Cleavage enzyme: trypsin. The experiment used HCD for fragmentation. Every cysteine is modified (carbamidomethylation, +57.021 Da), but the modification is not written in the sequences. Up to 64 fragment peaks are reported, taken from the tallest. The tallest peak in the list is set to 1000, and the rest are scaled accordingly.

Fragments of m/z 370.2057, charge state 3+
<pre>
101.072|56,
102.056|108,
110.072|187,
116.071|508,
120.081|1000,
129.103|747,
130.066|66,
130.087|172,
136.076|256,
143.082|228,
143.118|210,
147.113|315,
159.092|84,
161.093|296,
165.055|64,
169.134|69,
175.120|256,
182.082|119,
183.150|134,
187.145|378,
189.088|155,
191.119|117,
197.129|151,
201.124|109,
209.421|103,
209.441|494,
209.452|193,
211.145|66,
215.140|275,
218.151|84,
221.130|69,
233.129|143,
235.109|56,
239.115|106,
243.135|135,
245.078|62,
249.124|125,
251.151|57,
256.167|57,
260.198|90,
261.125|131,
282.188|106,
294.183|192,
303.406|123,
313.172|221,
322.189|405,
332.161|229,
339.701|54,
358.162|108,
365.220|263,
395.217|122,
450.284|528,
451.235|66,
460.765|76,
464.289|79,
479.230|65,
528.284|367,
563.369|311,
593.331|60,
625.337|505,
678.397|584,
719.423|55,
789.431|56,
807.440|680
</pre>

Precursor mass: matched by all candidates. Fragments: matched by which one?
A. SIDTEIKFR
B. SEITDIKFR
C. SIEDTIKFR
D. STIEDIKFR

Best fit: D
Counting the matched b and y ions gives 6 for A, 7 for B, 6 for C and 10 for D.

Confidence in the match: very high
What each peak is: 175.120 = y1; 322.189 = y2; 450.284 = y3; 563.369 = y4; 282.188 = y4^2; 678.397 = y5; 339.701 = y5^2; 807.440 = y6; 460.765 = y7^2; 189.088 = b2; 789.431 = y6-18; 395.217 = y6-18^2; 161.093 = a2; 358.162 = internal IED; 102.056 = immonium E; 120.081 = immonium F